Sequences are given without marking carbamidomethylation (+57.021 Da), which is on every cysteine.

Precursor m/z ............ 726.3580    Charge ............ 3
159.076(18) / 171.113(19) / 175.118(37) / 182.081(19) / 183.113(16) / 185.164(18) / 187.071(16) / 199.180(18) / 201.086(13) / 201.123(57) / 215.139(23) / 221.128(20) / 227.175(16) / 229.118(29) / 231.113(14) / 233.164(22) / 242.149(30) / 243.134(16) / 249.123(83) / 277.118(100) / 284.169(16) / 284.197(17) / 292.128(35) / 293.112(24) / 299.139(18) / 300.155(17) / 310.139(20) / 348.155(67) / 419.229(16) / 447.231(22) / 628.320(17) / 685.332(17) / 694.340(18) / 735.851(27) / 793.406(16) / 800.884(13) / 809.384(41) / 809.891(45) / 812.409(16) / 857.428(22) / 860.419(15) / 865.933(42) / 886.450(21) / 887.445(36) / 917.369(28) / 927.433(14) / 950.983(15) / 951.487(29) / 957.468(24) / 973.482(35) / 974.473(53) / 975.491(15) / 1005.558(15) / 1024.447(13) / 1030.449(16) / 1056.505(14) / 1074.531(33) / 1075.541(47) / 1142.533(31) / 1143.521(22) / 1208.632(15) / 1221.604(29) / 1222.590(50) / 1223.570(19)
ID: FEAVLFTNLSQDHLDYHK [confident, 99%]
Modifications: none; Chemical formula: C100H145N25O30; Calculated mass: 2176.0589 Da; Precursor mass error: -3.1 ppm; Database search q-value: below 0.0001; Protein: UDP-N-acetylmuramoyl-L-alanyl-D-glutamate--2,6-diaminopimelate ligase (murE, O67631); Location: 191-208; Organism: Aquifex aeolicus; Neutral mass: 2176.052 Da
Annotation:
277.118: b2
249.123: a2
348.155: b3
809.891: y13^2 iso1
865.933: b15^2
809.384: y13^2
1142.533: y9
951.487: y16^2 iso1
735.851: y12^2
857.428: y14-NH3^2
447.231: b4
284.197: internal AVL
685.332: y11^2
300.155: internal EAV
419.229: a4
284.169: y2
812.409: y6
950.983: y16^2
927.433: y7
800.884: y13-NH3^2

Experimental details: The sample derives from Aquifex aeolicus. Recorded for this sample: strain: VF5; material: cells; medium: SME mineral medium with thiosulfate under H2/CO2; time: late exponential phase; extract: total protein extract (5% SDS), S-Trap digestion. For digestion, trypsin was used. Run on Q Exactive, fragmented with HCD.